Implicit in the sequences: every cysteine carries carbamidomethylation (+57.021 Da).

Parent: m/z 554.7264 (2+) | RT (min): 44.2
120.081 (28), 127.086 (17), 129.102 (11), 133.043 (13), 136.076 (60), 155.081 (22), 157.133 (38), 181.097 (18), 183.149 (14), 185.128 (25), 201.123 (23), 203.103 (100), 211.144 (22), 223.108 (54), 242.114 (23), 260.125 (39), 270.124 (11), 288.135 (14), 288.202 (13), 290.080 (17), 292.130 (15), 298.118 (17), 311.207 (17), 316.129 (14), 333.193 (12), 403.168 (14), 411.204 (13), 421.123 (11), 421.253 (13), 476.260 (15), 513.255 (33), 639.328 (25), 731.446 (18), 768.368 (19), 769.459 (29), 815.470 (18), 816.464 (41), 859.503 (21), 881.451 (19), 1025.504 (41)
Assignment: EWLCEMGPS (90%)
Mods: only the fixed ones | Molecular formula: C47H69N11O16S2 | Calculated mass: 1107.4365 Da | Share of listed intensity explained: 27% | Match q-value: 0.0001 | From protein: C-type lectin domain-containing protein (LOC118286739, A0A8D3DWD4) | Position in protein: 246-254 | Measured neutral mass: 1107.438 Da
Ion assignments: 203.103 = y(2), 260.125 = y(3), 242.114 = y(3)-H2O, 298.118 = b(2)-H2O, 288.135 = a(2), 403.168 = internal LCE, 316.129 = b(2), 133.043 = immonium C(cam), 411.204 = b(3)-H2O, 421.123 = internal CEM

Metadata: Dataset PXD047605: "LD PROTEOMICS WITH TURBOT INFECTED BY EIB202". Source organism: Scophthalmus maximus. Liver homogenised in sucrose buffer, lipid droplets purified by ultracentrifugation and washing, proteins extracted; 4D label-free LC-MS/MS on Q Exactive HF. Conditions of this sample: material: liver lipid droplets; time: 48 hours post-injection; treatment: PBS injection (control). Proteins were proteolysed with trypsin. Acquisition details: instrument Q Exactive HF, fragmentation HCD.